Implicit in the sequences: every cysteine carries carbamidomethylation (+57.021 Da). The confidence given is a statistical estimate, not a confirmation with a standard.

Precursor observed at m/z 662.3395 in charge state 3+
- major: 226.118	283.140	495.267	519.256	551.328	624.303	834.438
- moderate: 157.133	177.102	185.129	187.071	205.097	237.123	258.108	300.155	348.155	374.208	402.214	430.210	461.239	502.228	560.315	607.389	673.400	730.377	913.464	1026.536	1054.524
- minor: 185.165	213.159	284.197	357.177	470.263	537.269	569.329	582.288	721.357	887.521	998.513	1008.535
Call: SPYLYPLYGLGEIPQGFA
How sure: strong, 90%
Alternatives: -
Formula: C97H137N19O26
Calculated mass: 1983.9982 Da
Precursor mass error: -0.8 ppm
Bond coverage: 8 of 17
Specificity: one end was not made by the enzyme
Order not fixed by the main ion series: S1-Y3, Y8-G9, L10-I13, P14-G16, F17-A18
Explained peaks: 237.123: y2, 519.256: y5, 348.155: b3, 461.239: b4, 624.303: b5, 721.357: b6, 834.438: b7, 1054.524: b9, 502.228: y5-NH3, 283.140: internal PQG, 300.155: internal LGE, 357.177: internal GLGE, 374.208: internal PYL, 430.210: internal PQGF, 537.269: internal PYLY

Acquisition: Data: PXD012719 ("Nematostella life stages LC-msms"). Sample: Nematostella vectensis. The protease used was trypsin. What were the spectra measured on? Q Exactive. Fragments with a clear isotope pattern were recalculated as singly charged ions.